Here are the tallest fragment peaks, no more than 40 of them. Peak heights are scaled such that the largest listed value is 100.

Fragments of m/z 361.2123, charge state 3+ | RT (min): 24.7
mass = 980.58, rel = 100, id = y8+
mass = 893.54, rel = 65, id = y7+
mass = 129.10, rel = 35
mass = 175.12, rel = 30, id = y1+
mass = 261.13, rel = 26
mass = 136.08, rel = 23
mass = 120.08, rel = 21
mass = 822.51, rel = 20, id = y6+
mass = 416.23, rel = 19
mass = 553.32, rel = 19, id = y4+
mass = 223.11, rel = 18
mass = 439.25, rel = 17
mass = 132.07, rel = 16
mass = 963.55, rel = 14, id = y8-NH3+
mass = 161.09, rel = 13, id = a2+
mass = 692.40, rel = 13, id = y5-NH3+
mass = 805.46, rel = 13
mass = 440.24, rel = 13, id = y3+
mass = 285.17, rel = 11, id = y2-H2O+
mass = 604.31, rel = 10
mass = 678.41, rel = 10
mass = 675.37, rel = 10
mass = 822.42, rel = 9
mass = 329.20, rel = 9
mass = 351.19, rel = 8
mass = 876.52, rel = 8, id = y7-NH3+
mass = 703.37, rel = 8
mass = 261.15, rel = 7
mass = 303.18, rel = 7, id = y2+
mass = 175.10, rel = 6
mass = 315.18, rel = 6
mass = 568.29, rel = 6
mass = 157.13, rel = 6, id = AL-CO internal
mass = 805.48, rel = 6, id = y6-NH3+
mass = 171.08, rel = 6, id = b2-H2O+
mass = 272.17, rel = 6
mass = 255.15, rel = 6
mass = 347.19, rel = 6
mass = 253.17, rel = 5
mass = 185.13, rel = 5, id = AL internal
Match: TSALRLHQR
Certainty: secure
Formula: C45H80N18O13 | Calculated monoisotopic mass: 1080.6152 Da | Explained intensity: 53% | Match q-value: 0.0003 | Protein's organism: Homo sapiens | Neutral mass: 1080.615 Da | Order not fixed by the main ion series: L4-R5

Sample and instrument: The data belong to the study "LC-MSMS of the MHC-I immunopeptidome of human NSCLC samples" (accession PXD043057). Species sampled: Homo sapiens. Experimental condition: material: lung tumor tissue; clinical group: non-small cell lung carcinoma; extract: MHC class I immunoprecipitation (W6/32), eluted peptides. Digestion enzyme: none used. Run on orbitrap.